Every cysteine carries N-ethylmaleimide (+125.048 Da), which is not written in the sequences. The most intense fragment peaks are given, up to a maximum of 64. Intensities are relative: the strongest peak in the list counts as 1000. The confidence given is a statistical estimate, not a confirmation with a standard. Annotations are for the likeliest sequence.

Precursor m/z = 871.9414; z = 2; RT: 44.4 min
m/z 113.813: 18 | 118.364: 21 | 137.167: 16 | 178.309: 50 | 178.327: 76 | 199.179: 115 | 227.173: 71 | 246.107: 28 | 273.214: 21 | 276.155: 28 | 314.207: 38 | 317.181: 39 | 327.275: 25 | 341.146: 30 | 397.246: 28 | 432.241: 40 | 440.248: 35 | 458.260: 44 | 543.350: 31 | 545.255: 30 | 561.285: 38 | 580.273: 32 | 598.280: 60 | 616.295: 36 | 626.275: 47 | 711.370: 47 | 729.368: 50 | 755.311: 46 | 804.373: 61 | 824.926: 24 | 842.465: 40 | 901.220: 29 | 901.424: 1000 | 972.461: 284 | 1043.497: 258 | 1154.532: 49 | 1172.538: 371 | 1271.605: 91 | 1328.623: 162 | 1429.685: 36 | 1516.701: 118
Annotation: 199.179 -> a2 | 227.173 -> b2 | 246.107 -> STG internal | 276.155 -> y2 | 314.207 -> b3 | 341.146 -> PGAD internal | 397.246 -> b4-H2O | 432.241 -> y4 | 561.285 -> y5 | 804.373 -> y8 | 842.465 -> b9 | 901.424 -> y9 | 972.461 -> y10 | 1043.497 -> y11 | 1154.532 -> y12-H2O | 1172.538 -> y12 | 1271.605 -> y13 | 1328.623 -> y14 | 1429.685 -> y15 | 1516.701 -> y16
Proposed peptide: LISTGVEAAPGADEGVEK
Match probability: 99%
Mods: none | Elemental formula: C74H123N19O29 | Theoretical neutral mass: 1741.8734 Da | Intensity explained: 79% | Bonds covered: 12 of 17 | Residues whose order the peaks leave open: G11-D13, G15-V16, E17-K18

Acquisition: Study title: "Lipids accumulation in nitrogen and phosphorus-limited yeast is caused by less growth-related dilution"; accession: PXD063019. Organisms in this study: Yarrowia lipolytica and Rhodotorula toruloides. Experimental condition: strain: IFO0880; material: cells; method: label-free data-dependent acquisition, Orbitrap Fusion Lumos. Enzyme: trypsin. Fragmentation was done with HCD.